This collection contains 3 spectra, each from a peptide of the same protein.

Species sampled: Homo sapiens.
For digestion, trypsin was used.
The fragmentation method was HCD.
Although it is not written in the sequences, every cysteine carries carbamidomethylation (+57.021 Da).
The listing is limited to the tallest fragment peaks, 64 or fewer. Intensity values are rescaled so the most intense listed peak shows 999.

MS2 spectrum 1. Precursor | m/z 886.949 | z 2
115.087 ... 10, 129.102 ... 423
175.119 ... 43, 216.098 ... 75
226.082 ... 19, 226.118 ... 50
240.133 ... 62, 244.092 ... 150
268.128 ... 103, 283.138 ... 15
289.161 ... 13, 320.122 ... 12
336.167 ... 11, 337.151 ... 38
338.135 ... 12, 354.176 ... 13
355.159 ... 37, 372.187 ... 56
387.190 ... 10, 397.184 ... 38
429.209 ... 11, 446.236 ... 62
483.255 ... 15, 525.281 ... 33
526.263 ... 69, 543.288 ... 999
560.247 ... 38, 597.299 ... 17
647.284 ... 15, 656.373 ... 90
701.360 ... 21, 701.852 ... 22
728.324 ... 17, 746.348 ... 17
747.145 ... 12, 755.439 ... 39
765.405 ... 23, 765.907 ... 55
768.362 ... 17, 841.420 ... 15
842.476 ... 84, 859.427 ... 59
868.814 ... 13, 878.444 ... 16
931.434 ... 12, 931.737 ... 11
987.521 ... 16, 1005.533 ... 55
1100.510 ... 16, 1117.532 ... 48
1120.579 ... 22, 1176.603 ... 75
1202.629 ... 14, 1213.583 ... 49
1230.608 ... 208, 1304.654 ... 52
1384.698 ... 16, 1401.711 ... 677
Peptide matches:
1. NEKPQGNYSVIPPSSR	near certain, 99%
Ions assigned: y1 175.12, a2 216.10, b2-H2O 226.08, internal PQ 226.12, b2 244.09, internal PQG 283.14, b3-H2O 354.18, b3-NH3 355.16, b3 372.19, internal PQGN 397.18, y4-NH3 429.21, y4 446.24, internal EKPQ 483.26, y5-H2O 525.28, y5-NH3 526.26, y5 543.29, internal PQGNY 560.25, b5 597.30, y6 656.37, y13^2 701.36, y7 755.44, y14^2 765.41, b7 768.36, y8 842.48, prec-NH3^2 878.44, b8 931.43, y9-H2O 987.52, y9 1005.53, b10-NH3 1100.51, b10 1117.53, y11 1176.60, b11-NH3 1213.58, b11 1230.61, y12 1304.65, y13-NH3 1384.70, y13 1401.71

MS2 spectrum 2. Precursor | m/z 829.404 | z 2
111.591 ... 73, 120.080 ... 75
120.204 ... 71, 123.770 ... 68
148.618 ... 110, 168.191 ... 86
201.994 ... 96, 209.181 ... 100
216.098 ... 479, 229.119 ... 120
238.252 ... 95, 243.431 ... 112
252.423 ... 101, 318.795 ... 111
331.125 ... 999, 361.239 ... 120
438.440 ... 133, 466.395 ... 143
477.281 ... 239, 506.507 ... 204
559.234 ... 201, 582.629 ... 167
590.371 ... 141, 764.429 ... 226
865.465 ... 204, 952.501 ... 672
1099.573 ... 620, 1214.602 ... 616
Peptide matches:
1. TNDLDFSTSSLSRSK	near certain, 99%
Ions assigned: immonium F 120.08, b2 216.10, internal DL 229.12, b3 331.13, y4 477.28, b5 559.23, y5 590.37, y7 764.43, y8 865.47, y9 952.50, y10 1099.57, y11 1214.60

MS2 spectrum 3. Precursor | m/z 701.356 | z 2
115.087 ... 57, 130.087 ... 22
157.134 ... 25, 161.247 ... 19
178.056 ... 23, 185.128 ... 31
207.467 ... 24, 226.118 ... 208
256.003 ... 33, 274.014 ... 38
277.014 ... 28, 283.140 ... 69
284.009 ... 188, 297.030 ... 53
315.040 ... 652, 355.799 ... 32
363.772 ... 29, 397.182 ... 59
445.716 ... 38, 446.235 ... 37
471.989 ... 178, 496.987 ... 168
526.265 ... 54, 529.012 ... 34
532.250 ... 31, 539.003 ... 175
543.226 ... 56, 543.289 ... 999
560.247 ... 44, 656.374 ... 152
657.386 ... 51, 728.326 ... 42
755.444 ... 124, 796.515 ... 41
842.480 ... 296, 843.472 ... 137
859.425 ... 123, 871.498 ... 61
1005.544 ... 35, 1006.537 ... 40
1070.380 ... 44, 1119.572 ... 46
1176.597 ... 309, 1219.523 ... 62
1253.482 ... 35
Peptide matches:
1. PQGNYSVIPPSSR	near certain, 99%
Ions assigned: b2 226.12, b3 283.14, b4 397.18, y4 446.24, y5-NH3 526.27, a5 532.25, b5-NH3 543.23, y5 543.29, b5 560.25, y6 656.37, b7-H2O 728.33, y7 755.44, y8 842.48, b8 859.43, y9 1005.54, y10 1119.57, y11 1176.60

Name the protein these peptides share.
Zinc finger MYM-type protein 5 (ZMYM5, Q9UJ78).

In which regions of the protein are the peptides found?
NEKPQGNYSVIPPSSR (89-104), PQGNYSVIPPSSR (92-104), TNDLDFSTSSLSRSK (150-164).

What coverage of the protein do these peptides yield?
31 of its 669 residues (5%).